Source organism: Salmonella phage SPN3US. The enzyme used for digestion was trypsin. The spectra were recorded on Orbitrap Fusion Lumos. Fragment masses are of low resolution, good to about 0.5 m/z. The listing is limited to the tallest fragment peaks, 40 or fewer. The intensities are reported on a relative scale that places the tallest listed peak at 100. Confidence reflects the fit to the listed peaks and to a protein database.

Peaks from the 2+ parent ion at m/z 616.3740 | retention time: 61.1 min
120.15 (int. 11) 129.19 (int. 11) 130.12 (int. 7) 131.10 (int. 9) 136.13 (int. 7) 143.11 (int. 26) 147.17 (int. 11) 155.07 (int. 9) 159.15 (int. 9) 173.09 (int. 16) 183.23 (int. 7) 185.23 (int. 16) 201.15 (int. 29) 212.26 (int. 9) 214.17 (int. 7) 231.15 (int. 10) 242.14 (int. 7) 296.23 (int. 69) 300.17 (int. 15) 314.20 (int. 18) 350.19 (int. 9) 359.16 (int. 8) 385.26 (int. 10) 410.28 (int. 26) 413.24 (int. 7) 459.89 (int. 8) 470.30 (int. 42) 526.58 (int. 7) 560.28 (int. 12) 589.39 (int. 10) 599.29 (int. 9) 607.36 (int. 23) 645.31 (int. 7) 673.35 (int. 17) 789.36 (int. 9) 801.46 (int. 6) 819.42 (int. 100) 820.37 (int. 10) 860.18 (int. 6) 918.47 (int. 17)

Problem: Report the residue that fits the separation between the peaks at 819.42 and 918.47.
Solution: The gap comes to 99.05. The residue that fits is valine (V), residue mass 99.07.

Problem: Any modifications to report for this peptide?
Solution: Negative.

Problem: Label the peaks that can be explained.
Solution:
147.17,y1
173.09,a2
183.23,b2-H2O
201.15,b2
242.14,y2-H2O
296.23,b3-H2O
314.20,b3
385.26,a4
410.28,y7(2+)
413.24,b4
459.89,y8(2+)
470.30,y4
560.28,y10(2+)
589.39,y5-H2O
801.46,y7-H2O
819.42,y7
820.37,y7 iso1
918.47,y8

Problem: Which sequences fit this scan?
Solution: {"LSIVPDHPLLK": "99%"}